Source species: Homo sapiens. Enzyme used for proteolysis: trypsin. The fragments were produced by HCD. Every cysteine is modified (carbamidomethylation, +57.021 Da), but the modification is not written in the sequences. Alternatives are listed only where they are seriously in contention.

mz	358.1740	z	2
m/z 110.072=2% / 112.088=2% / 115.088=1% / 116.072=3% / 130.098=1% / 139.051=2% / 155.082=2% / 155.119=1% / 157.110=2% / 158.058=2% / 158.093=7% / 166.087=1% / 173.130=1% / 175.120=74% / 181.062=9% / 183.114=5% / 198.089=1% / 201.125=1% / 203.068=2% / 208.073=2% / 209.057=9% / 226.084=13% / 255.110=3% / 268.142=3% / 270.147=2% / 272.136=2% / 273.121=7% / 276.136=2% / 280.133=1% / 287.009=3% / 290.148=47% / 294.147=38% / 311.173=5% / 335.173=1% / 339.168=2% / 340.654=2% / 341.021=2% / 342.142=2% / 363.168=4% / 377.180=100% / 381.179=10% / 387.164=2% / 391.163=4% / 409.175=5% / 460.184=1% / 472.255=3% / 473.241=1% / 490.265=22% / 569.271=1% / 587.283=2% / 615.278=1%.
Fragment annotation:
m/z 175.12: y1 +R
m/z 290.15: y2 +D
m/z 377.18: y3 +S
m/z 490.27: y4 +L
m/z 226.08: b2 +[-17.0265]-QN
m/z 339.17: b3 +L
m/z 157.11: y1-H2O
m/z 158.09: y1-NH3
m/z 272.14: y2-H2O
m/z 273.12: y2-NH3
m/z 472.26: y4-H2O
m/z 473.24: y4-NH3
m/z 587.28: y5-NH3
m/z 294.15: y5-NH3++
m/z 208.07: b2-H2O
m/z 209.06: b2-NH3
m/z 409.18: b4-NH3
m/z 198.09: a2
m/z 311.17: a3
m/z 173.13: internal-LS-CO
m/z 183.11: internal-LS-H2O
m/z 201.13: internal-LS
m/z 203.07: internal-SD
m/z 112.09: immonium R-NH3
Peptide: [-17.0265]-QNLSDR
Confidence in the match: 0.95
Modified residues: cyclisation to pyroglutamate on the N-terminus | Molecular formula: C28H46N10O12 | Matched intensity: 84% | Source protein: Phytanoyl-CoA dioxygenase domain-containing protein 1 (PHYHD1, Q5SRE7) | Observed mass: 714.333 Da | Residues whose order the peaks leave open: Q1-N2